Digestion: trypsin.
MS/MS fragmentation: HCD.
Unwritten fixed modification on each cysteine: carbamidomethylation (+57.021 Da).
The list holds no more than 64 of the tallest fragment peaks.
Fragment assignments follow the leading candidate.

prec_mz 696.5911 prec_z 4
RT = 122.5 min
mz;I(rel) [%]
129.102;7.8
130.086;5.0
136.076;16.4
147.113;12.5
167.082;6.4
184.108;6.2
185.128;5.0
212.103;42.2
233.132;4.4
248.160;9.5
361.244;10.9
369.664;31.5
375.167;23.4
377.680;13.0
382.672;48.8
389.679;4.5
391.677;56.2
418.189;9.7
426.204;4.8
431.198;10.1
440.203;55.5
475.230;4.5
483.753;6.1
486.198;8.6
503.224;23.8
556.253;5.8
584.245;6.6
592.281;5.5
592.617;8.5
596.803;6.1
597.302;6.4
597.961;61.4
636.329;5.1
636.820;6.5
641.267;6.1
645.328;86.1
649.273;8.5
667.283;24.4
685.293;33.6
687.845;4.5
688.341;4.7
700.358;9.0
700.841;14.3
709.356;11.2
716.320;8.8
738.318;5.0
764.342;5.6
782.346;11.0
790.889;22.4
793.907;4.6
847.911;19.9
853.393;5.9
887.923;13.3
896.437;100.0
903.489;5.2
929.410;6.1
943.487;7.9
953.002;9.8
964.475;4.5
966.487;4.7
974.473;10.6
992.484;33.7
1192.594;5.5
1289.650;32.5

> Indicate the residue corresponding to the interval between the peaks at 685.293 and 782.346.
The match is proline (P): gap 97.053, residue mass 97.053.

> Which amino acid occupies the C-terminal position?
Lysine, i.e. K.

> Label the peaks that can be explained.
y1 +K 147.113
y2 +T 248.160
y3 +I 361.244
y8^2 483.753
y10 +PE 1192.594
y10^2 596.803
y11 +P 1289.650
y11^2 645.328
y12^2 +Q 709.356
y13^2 +Y 790.889
y14^2 +N 847.911
y15^2 +P 896.437
y15^3 597.961
y18^3 +PPI 700.358
b5 584.245
b6 +T 685.293
b7 +P 782.346
b7^2 391.677
b8^2 +P 440.203
b9 +I 992.484
y1-H2O 129.102
y1-NH3 130.086
y11-H2O^2 636.329
y11-NH3^2 636.820
y12-NH3^2 700.841
y15-NH3^2 887.923
b6-H2O 667.283
b7-H2O 764.342
b7-H2O^2 382.672
b8-H2O^2 431.198
b9-H2O 974.473
a5 556.253
int PN-CO 184.108
int PN 212.103
int PNY 375.167
int PNYQ 503.224
imm(Y) 136.076
y10^2 iso1 597.302

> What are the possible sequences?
{"EGPHYTPPIPNYQPPEGRYNDITK": "high"}

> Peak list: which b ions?
b5, b6, b7, b8 and b9.

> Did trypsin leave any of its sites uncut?
The number of missed sites is 1: after R18.

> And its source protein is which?
Large ribosomal subunit protein mL40 (MRPL40, Q9NQ50), residues 174 to 197.

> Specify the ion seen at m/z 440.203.
m/z 440.203 is assigned as b8^2, that is, the first 8 residues (EGPHYTPP), charge 2+.